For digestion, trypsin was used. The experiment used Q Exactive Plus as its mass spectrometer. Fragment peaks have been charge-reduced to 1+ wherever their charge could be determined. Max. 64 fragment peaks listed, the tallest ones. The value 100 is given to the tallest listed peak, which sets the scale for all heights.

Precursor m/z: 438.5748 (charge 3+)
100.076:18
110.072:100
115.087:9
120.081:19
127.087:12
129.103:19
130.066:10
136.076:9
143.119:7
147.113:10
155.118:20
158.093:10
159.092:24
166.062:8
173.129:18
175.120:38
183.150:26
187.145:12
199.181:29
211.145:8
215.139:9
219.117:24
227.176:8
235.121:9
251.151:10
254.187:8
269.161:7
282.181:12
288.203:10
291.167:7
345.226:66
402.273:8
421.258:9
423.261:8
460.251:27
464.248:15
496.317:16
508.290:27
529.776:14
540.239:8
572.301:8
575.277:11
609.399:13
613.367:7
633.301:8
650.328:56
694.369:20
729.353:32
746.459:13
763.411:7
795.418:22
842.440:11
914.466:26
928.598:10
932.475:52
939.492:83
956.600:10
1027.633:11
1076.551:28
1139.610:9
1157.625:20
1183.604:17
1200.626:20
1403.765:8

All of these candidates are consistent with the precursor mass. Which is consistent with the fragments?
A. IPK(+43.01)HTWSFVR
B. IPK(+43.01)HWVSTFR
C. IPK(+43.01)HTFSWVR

Option A. Matches among the b and y ions: 9 for A, 6 for B and 7 for C.

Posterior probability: 85%
Marked peaks:
y1: 175.120
y3: 421.258
y4: 508.290
y5: 694.369
y6: 795.418
y7: 932.475
y9: 1200.626
b2: 211.145
b9: 1139.610
y1-NH3: 158.093
y7-H2O: 914.466
y9-NH3: 1183.604
b4-H2O^2: 251.151
a2: 183.150
H immonium: 110.072
F immonium: 120.081
W immonium: 159.092